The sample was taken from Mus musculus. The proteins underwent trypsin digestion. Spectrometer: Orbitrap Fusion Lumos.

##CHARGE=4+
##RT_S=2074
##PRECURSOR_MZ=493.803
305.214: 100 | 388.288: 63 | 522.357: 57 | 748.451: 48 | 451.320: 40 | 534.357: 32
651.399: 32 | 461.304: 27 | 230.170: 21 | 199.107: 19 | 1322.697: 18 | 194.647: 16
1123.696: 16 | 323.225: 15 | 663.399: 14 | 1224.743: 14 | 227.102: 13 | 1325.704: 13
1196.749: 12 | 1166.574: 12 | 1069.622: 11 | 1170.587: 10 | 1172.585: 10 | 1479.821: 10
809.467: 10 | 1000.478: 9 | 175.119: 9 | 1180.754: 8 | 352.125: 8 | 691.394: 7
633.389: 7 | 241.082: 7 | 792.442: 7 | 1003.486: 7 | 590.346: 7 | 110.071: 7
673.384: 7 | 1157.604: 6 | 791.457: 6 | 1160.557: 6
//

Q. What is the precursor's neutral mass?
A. Using (m/z − 1.00728) × 4, the mass is 1971.183 Da.

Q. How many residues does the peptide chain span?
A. Residues: 9.

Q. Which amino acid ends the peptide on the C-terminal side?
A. The residue is lysine (K).

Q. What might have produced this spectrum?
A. TK[+304.2071]EEK[+304.2071]PEAK[+304.2071]
ID confidence: 99%

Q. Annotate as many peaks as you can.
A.
* 451.320 = y1 +K[+304.2071]
* 522.357 = y2 +A
* 651.399 = y3 +E
* 748.451 = y4 +P
* 1180.754 = y5 +K[+304.2071]
* 534.357 = b2 +TK[+304.2071]
* 663.399 = b3 +E
* 792.442 = b4 +E
* 1224.743 = b5 +K[+304.2071]
* 633.389 = y3-H2O
* 1196.749 = a5
* 673.384 = internal-K[+304.2071]EE-H2O
* 691.394 = internal-K[+304.2071]EE
* 1123.696 = internal-K[+304.2071]EEK[+304.2071]
* 305.214 = cleaved tag

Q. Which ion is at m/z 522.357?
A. At m/z 522.357 the ion is y2, which denotes the last 2 residues (AK), charge 1+.

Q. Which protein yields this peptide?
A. Histone deacetylase 1 (Hdac1, O09106), residues 465 to 473.